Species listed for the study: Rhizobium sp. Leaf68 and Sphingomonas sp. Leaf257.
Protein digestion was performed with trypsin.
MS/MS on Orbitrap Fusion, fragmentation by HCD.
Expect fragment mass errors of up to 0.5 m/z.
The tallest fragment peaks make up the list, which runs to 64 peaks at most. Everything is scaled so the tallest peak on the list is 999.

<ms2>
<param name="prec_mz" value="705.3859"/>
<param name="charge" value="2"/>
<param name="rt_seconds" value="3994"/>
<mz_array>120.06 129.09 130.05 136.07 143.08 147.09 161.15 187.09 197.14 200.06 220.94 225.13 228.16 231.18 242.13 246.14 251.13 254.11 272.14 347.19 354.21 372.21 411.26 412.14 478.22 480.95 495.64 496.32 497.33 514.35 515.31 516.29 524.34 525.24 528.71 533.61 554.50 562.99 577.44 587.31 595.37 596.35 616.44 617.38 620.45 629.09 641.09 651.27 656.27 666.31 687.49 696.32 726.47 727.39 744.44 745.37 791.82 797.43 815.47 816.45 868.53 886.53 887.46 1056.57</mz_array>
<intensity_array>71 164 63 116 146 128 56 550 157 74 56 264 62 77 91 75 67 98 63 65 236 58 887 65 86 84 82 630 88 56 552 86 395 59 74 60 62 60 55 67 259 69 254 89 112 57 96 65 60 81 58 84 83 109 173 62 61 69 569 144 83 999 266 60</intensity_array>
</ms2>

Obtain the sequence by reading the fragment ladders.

At charge 2+, a precursor m/z of 705.3859 gives a neutral mass of 1408.757 Da.

y series, read from the C-terminus, starting from water plus a proton (19.018):
y1 147.09: +128.07 = K/Q
y2 246.14: +99.05 = V
y3 347.19: +101.05 = T
y5 515.31: +168.12 = maybe A + P; order not shown
y6 616.44: +101.13 = T
y7 744.44: +128.00 = K/Q
y8 815.47: +71.03 = A
y9 886.53: +71.06 = A
y11 1056.57: +170.04 = maybe A + V, or G + L/I; order not shown
The whole peptide (MH+) lies 353.19 above the last y ion, matching a stretch of undetermined residues

From the N-terminus, the b series, with one proton (1.007) as its origin:
b2 225.13: +224.12 = maybe H + S; order not shown
b3 354.21: +129.08 = E
b4 411.26: +57.05 = G
b5 524.34: +113.08 = L/I
b6 595.37: +71.03 = A
b7 666.31: +70.94 = A

The steps fix {224.12}EGLAA(K/Q)T{168.12}TV(K/Q), where a mass stands for residues that they leave open. Any L could be I.

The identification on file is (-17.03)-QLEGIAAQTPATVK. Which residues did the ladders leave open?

224.12 Da is (-17.03)-QL, whose residues add up to 224.116.
168.12 Da is PA, whose residues add up to 168.090.
The peptide's calculated mass is 1408.756 Da.

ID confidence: confident, 99%
Labelled peaks: 147.09 = y1; 246.14 = y2; 347.19 = y3; 515.31 = y5; 616.44 = y6; 744.44 = y7; 815.47 = y8; 886.53 = y9; 1056.57 = y11; 225.13 = b2; 354.21 = b3; 411.26 = b4; 524.34 = b5; 595.37 = b6; 666.31 = b7; 129.09 = y1-H2O; 228.16 = y2-H2O; 726.47 = y7-H2O; 727.39 = y7-NH3; 797.43 = y8-H2O; 868.53 = y9-H2O; 641.09 = y13-H2O++; 577.44 = b6-H2O; 197.14 = a2; 496.32 = a5; 696.32 = prec-H2O++; 412.14 = b4 M+1; 516.29 = y5 M+1; 525.24 = b5 M+1; 596.35 = b6 M+1; 617.38 = y6 M+1; 745.37 = y7 M+1; 816.45 = y8 M+1; 887.46 = y9 M+1